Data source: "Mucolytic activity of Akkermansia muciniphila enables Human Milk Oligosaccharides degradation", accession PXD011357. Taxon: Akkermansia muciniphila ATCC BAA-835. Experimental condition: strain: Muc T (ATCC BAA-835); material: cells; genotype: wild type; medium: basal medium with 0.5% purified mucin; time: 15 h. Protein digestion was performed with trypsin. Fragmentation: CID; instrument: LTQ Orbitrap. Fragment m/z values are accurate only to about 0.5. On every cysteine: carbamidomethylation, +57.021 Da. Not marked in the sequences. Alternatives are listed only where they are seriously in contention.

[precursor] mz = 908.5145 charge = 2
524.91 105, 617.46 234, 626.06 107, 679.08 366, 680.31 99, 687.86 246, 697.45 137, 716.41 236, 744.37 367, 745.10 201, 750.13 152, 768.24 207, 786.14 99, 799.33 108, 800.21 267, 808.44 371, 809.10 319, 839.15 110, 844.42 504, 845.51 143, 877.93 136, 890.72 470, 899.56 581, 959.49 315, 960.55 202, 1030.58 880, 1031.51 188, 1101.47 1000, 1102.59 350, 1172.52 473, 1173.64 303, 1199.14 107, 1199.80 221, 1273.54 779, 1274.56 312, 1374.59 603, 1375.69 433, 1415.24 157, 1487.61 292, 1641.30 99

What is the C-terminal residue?
It is arginine (R).

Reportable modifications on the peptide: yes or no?
No, none to report.

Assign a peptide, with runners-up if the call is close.
SLQLTTAAADKVSELIR 99%

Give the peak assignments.
y5+ = 617.46, b6-H2O+ = 626.06, y13++ = 687.86, b7-H2O+ = 697.45, y6+ = 716.41, y14++ = 744.37, b8-H2O+ = 768.24, b8+ = 786.14, y15-H2O++ = 799.33, y15++ = 808.44, y7+ = 844.42, y7+ isotope = 845.51, prec-H2O++ = 899.56, y8+ = 959.49, y8+ isotope = 960.55, y9+ = 1030.58, y9+ isotope = 1031.51, y10+ = 1101.47, y10+ isotope = 1102.59, y11+ = 1172.52, y11+ isotope = 1173.64, b12+ = 1199.80, y12+ = 1273.54, y12+ isotope = 1274.56, y13+ = 1374.59, y13+ isotope = 1375.69, y14+ = 1487.61

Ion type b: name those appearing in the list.
b8 and b12.

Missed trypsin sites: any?
n = 1; after K11.

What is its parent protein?
Transporter, hydrophobe/amphiphile efflux-1 (HAE1) family (Amuc_2042, B2UP81), residues 581 to 597.